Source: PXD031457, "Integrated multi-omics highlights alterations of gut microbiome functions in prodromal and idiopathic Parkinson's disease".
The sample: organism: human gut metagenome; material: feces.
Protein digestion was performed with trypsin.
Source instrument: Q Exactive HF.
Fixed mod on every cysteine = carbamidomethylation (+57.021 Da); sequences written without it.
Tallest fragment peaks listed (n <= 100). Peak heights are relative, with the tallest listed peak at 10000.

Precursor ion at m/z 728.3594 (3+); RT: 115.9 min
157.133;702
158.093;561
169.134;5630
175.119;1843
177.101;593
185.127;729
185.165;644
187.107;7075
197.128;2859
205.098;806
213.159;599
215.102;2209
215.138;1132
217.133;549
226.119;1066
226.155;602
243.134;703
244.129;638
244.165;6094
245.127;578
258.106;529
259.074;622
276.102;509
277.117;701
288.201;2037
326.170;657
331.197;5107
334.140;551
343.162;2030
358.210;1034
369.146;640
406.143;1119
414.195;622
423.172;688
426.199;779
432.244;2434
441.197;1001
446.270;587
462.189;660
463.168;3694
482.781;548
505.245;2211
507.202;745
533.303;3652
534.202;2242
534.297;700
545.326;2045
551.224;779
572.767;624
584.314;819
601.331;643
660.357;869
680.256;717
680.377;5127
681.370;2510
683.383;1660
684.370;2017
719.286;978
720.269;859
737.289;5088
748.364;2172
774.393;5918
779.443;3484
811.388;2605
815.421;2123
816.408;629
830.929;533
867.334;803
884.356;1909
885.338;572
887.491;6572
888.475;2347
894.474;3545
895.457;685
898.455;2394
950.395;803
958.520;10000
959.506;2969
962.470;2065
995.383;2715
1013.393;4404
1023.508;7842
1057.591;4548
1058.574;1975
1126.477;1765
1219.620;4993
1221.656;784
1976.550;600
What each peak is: 244.165 [y2 +PK]; 331.197 [y3 +S]; 432.244 [y4 +T]; 545.326 [y5 +L]; 660.357 [y6 +D]; 774.393 [y7 +N]; 887.491 [y8 +I]; 958.520 [y9 +A]; 1057.591 [y10 +V]; 276.102 [b2 +QM(+15.99)]; 423.172 [b3 +F]; 551.224 [b5 +GA]; 737.289 [b7 +EG]; 884.356 [b8 +F]; 1013.393 [b9 +E]; 1126.477 [b10 +I]; 226.155 [y2-H2O]; 259.074 [b2-NH3]; 406.143 [b3-NH3]; 462.189 [b4-H2O]; 463.168 [b4-NH3]; 534.202 [b5-NH3]; 719.286 [b7-H2O]; 720.269 [b7-NH3]; 867.334 [b8-NH3]; 995.383 [b9-H2O]; 157.133 [internal-AI-CO]; 177.101 [internal-FG-CO]; 185.127 [internal-AI]; 185.165 [internal-IV-CO]; 197.128 [internal-LT-H2O]; 205.098 [internal-FG]; 213.159 [internal-IV]; 215.138 [internal-LT]; 243.134 [internal-EI]; 258.106 [internal-GAE]; 277.117 [internal-FE]; 334.140 [internal-EGF]; 343.162 [internal-IND]; 414.195 [internal-AIND]
Possible sequences:
- QM(+15.99)FGAEGFEIVAINDLTSPK - secure, 99%
PTMs: oxidation on M2
Elemental formula: C97H151N23O32S
Precursor error: -2.4 ppm
Intensity explained: 48%
Cleavages seen: 15 of 19
Order not shown by the fragments: Q1-M2, G4-A5, E6-G7, P19-K20